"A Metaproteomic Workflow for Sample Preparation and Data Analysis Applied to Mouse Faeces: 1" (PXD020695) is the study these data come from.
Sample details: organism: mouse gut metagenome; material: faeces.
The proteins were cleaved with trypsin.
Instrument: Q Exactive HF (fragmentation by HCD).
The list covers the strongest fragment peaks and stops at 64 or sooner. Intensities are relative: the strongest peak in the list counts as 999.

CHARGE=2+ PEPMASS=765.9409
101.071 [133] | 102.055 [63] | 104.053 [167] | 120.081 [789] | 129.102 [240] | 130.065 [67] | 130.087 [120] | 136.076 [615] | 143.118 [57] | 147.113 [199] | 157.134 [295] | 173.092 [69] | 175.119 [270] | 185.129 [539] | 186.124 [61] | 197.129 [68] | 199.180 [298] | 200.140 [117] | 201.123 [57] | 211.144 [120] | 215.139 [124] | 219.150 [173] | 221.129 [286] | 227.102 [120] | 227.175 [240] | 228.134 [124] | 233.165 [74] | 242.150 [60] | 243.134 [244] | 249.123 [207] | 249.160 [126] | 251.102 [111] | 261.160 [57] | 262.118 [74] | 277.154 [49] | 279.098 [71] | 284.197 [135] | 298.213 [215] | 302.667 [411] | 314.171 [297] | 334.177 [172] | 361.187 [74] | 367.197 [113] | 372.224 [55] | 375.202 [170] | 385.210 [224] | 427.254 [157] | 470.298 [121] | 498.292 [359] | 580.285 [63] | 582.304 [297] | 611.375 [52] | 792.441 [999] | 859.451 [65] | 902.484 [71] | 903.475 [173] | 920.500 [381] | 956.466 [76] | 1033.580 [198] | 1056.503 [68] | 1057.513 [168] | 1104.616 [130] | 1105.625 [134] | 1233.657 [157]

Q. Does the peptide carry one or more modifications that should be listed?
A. Nope.

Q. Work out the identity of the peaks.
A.
101.071: immonium Q
102.055: immonium E
120.081: immonium F
136.076: immonium Y
157.134: a2
175.119: y1
185.129: b2
199.180: internal LI-CO
211.144: internal PL
215.139: internal IE-CO
227.175: internal LI
242.150: internal IQ
243.134: internal IE
298.213: b3
314.171: internal IEA
427.254: b4
470.298: a5
498.292: b5
582.304: y4
611.375: b6
792.441: y6
903.475: y7-NH3
920.500: y7
1033.580: y8
1104.616: y9
1105.625: y9 M+1
1233.657: y10

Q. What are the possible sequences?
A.
- ALIEAIQPLPFYR	confident, 99%

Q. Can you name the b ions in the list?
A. b2, b3, b4, b5 and b6.

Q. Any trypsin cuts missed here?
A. Missed sites: 0.